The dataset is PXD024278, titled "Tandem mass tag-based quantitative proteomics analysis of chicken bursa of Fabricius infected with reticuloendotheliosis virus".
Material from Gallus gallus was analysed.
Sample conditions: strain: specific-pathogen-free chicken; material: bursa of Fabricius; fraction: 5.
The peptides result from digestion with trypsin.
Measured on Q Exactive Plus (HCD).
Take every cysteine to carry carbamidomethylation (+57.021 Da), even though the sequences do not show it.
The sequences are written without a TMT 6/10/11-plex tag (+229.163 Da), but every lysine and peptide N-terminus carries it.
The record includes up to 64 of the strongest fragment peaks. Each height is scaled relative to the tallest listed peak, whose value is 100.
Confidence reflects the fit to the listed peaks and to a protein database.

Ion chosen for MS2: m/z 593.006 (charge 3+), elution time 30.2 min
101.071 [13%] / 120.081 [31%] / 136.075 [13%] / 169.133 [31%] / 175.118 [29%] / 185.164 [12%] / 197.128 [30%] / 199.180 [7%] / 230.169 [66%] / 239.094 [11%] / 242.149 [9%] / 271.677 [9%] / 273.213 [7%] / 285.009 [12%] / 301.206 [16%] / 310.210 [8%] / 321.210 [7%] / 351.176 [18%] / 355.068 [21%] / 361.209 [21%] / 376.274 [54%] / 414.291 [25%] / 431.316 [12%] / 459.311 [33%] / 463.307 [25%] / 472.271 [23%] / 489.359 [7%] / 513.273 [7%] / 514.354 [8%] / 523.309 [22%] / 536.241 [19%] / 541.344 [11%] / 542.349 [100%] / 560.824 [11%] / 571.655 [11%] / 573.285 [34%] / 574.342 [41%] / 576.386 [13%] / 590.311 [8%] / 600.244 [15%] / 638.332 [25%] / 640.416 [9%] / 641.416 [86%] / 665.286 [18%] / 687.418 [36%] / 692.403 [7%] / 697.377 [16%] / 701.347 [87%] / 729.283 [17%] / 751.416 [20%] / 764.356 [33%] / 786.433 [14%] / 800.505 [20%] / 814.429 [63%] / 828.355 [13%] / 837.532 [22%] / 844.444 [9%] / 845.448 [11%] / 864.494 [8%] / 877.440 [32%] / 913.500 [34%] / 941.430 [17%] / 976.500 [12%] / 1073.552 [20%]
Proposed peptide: MPDQLVILDM[Oxidation]K [secure, 99%]
Modifications: oxidation on M10
Share of listed intensity explained: 37%
Bond coverage: 9 of 10
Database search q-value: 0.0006
Precursor neutral mass: 1775.996 Da
Annotation: 101.07 Q immonium; 230.17 intact tag; 361.21 b1; 376.27 y1; 459.31 y2-CH4SO; 523.31 y2; 573.29 b3; 638.33 y3; 687.42 y4-CH4SO; 701.35 b4; 751.42 y4; 786.43 a5; 800.51 y5-CH4SO; 814.43 b5; 864.49 y5; 913.50 b6